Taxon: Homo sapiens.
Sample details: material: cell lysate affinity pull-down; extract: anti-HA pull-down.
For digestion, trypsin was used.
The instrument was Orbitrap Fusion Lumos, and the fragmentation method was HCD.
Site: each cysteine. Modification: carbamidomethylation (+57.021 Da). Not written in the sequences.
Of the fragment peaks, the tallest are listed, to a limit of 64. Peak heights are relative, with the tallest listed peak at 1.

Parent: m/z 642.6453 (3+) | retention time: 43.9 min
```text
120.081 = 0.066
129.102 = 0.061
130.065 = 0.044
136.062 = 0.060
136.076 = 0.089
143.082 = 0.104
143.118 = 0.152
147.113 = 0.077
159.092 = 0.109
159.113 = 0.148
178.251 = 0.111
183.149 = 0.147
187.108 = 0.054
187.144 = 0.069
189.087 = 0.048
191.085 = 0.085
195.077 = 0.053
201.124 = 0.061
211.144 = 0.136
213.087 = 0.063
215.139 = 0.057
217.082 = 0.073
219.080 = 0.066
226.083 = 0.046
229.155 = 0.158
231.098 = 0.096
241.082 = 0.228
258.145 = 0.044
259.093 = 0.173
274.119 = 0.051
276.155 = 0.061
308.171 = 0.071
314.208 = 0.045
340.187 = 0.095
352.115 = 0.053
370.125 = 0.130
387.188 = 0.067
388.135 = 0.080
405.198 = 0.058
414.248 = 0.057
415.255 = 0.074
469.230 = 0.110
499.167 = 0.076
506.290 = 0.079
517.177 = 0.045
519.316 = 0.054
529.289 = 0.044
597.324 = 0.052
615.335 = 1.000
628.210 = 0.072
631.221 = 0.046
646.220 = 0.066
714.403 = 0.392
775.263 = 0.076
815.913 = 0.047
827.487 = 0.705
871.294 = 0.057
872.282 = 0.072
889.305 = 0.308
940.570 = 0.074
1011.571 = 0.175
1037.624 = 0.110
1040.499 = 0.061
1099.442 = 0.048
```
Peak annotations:
y1 147.113
y2 276.155
y3 405.198
y5 615.335
y5^2 308.171
y6 714.403
y7 827.487
y7^2 414.248
y8 940.570
y9 1037.624
y9^2 519.316
b2 259.093
b3 388.135
b4 517.177
b5 646.220
b6 775.263
b7 889.305
b9 1099.442
y1-H2O 129.102
y2-H2O 258.145
y3-H2O 387.188
y5-H2O 597.324
b2-H2O 241.082
b3-H2O 370.125
b4-H2O 499.167
b5-H2O 628.210
b7-H2O 871.294
b7-NH3 872.282
a2 231.098
int. PL-CO 183.149
int. PL 211.144
int. PLE 340.187
int. PLEE 469.230
Putative IDs:
1) EEEEEENPLLVPLEEK: 0.99
Modified residues: none
Formula: C83H132N18O34
Mass error: -0.7 ppm
Share of listed intensity explained: 67%
Backbone bonds with an ion: 13 of 15
Taxon: Homo sapiens
Neutral mass: 1924.914 Da
Order not fixed by the main ion series: P12-L13